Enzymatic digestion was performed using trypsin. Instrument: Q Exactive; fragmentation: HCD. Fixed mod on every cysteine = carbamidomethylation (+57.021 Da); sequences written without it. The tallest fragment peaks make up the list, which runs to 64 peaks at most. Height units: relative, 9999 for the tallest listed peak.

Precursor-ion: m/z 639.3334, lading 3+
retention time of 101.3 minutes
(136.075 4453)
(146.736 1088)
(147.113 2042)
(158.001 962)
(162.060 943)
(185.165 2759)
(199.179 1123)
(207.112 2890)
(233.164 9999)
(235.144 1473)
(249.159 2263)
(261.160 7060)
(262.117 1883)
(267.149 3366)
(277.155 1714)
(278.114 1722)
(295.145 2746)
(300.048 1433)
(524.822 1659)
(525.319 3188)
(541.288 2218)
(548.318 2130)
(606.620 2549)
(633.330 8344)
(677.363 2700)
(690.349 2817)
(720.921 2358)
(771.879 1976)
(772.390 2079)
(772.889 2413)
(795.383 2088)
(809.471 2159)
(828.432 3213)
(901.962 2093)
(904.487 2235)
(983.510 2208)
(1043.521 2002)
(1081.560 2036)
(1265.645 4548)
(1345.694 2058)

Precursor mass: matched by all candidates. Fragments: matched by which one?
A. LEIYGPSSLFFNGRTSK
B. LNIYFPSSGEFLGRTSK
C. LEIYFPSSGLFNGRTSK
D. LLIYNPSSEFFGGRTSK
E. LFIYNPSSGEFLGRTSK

Answer: E

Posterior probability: 0.99
Explained peaks:
- y1 +K, 147.113
- y5, 548.318
- y10, 1081.560
- y10^2, 541.288
- y12 +PS, 1265.645
- y12^2, 633.330
- y13^2 +N, 690.349
- y14^2 +Y, 771.879
- y15^2 +I, 828.432
- y16^2 +F, 901.962
- b2 +LF, 261.160
- a2, 233.164
- int(IY-CO), 249.159
- int(IY), 277.155
- int(YN), 278.114
- imm(Y), 136.075